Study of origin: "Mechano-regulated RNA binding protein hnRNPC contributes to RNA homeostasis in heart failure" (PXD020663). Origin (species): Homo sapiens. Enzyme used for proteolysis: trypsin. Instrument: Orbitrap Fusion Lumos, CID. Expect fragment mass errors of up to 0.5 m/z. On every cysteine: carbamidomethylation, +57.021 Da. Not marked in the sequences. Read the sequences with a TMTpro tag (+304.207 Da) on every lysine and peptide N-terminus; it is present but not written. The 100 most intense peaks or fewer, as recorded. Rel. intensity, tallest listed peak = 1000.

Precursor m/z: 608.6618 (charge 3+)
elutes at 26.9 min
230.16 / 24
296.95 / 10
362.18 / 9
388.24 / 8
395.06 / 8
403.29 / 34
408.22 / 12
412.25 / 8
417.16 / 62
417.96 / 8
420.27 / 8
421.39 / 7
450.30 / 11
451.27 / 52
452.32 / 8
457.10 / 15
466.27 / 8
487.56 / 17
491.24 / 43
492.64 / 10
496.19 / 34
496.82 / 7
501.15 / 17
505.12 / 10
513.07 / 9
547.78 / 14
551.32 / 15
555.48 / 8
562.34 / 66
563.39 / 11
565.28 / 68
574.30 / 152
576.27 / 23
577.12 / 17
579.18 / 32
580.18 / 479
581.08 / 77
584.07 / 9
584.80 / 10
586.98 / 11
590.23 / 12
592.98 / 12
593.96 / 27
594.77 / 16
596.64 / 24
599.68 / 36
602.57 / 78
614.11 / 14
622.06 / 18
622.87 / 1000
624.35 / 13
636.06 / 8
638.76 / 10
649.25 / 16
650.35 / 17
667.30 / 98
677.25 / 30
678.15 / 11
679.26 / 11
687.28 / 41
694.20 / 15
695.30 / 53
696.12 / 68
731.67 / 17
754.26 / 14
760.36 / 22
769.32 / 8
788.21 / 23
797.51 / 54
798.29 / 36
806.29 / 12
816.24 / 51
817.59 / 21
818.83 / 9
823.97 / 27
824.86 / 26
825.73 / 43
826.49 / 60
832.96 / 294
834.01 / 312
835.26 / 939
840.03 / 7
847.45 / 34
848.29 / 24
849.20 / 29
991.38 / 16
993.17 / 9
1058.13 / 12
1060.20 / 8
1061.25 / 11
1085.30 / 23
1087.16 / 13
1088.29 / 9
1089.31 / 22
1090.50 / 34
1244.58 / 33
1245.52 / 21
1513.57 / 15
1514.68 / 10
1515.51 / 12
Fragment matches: 417.16 = b(5)++, 451.27 = y(1), 452.32 = y(1) isotope, 491.24 = b(2), 496.19 = y(6)++, 562.34 = y(2)-H2O, 563.39 = y(2)-H2O isotope, 574.30 = y(7)++, 580.18 = y(2), 581.08 = y(2) isotope, 622.87 = b(9)++, 667.30 = y(9)++, 677.25 = b(4), 678.15 = b(4) isotope, 687.28 = b(10)++, 695.30 = y(3), 1244.58 = b(9), 1245.52 = b(9) isotope
Call: GEGERPAQN(deam)EK
Confidence: confident
Formula: C64[13C]14H128N18[15N]4O27
Explained intensity: 42%
Bond coverage: 6 of 10
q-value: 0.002
Protein match: Heterogeneous nuclear ribonucleoprotein M (HNRNPM, P52272)
Position in protein: 38-48
Species: Homo sapiens